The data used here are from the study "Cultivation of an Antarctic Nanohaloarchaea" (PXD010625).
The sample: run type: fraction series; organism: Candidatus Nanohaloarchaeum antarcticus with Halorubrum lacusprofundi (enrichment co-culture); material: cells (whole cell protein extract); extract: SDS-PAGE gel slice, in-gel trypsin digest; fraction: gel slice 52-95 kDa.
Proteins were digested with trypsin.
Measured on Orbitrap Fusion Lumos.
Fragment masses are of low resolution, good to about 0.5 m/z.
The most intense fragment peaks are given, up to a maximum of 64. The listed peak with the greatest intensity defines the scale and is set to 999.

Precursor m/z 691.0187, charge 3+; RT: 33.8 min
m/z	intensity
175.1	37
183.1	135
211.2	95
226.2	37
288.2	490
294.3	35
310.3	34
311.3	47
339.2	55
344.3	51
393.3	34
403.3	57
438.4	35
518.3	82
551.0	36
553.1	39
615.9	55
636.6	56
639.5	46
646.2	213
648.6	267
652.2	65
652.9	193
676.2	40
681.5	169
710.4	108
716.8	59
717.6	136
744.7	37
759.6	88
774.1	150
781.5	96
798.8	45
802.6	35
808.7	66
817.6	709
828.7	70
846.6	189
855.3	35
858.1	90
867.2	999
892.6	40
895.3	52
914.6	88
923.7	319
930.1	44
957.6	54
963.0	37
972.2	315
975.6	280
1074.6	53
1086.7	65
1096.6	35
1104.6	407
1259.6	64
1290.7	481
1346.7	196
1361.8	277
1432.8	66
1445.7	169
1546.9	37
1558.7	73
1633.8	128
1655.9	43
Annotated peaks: y1 175.1; y2 288.2; y3 403.3; y4 518.3; y6 759.6; y7 846.6; y8 975.6; y9 1104.6; y9^2+ 553.1; y10 1290.7; y10^2+ 646.2; y11 1361.8; y11^2+ 681.5; y12 1432.8; y12^2+ 716.8; y13 1546.9; y13^2+ 774.1; y14 1633.8; y14^2+ 817.6; y15^2+ 867.2; y16^2+ 923.7; y17^2+ 972.2; b2 226.2; b3 339.2; b4 438.4; b6 639.5; b7 710.4; b8 781.5; b10 1096.6; b16^2+ 892.6; y8-H2O 957.6; y9-H2O 1086.7; y15-H2O^2+ 858.1; y16-H2O^2+ 914.6; y17-H2O^2+ 963.0; a3 311.3
Best hit: (+57.02)-APIVSNAAWEESLKDDIR (prob. 80%)